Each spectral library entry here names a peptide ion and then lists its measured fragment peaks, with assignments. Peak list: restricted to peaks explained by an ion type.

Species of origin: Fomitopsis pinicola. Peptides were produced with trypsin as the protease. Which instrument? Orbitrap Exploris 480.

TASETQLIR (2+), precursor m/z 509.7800
1) 145.097 100 = a2
2) 158.093 3 = y1-NH3
3) 173.092 40 = b2
4) 175.119 19 = y1
5) 189.087 6 = internal SE-CO
6) 199.073 4 = internal SE-H2O
7) 217.082 7 = internal SE
8) 230.115 5 = internal TQ
9) 242.113 4 = b3-H2O
10) 260.124 3 = b3
11) 288.201 6 = y2
12) 306.693 2 = y5-H2O²⁺
13) 401.287 7 = y3
14) 414.735 5 = y7-H2O²⁺
15) 529.344 12 = y4
16) 630.394 33 = y5
17) 741.427 3 = y6-H2O
18) 759.439 17 = y6
19) 828.457 7 = y7-H2O
20) 846.468 94 = y7
21) 917.508 7 = y8
Est. probability: 99%